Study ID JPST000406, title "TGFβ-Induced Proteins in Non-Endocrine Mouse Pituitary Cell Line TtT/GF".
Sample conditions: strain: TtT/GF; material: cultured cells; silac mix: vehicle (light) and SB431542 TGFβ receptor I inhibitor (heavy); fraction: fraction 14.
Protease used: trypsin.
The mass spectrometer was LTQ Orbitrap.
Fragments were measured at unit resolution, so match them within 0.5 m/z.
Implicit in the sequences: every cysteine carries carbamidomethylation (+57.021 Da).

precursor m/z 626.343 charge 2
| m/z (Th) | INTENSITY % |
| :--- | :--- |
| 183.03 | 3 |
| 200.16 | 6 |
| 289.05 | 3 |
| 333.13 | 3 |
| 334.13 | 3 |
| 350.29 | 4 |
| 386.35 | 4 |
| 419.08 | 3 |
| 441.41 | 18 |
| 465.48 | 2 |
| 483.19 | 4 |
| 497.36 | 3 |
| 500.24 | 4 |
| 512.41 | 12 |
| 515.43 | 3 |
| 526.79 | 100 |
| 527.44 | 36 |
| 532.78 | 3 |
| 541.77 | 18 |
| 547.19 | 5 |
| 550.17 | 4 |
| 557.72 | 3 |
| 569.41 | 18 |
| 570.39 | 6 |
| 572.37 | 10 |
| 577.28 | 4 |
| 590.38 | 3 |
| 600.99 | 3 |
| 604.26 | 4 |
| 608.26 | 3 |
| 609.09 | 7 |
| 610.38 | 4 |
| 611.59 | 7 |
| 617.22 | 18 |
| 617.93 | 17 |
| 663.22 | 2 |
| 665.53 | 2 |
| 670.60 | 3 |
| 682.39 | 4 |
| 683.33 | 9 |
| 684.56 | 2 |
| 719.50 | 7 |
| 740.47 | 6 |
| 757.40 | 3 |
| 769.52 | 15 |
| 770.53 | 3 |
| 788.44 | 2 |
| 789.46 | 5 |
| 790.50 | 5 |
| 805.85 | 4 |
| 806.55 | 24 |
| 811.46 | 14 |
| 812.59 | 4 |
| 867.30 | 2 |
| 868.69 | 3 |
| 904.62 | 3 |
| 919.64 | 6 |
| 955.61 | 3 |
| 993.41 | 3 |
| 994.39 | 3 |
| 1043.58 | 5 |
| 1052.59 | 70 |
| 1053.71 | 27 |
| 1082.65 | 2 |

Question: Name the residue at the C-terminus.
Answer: Arginine [R].

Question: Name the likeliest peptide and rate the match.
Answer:
  AQPSVSLGAPYR[+6.0201]: high

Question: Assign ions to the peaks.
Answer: 441.41 y3, 512.41 y4, 569.41 y5, 682.39 y6, 769.52 y7, 868.69 y8, 955.61 y9, 1052.59 y10, 526.79 y10^2+, 200.16 b2, 570.39 b6, 683.33 b7, 740.47 b8, 811.46 b9, 1043.58 a11, 617.22 p-H2O^2+, 770.53 y7 M+1, 812.59 b9 M+1, 1053.71 y10 M+1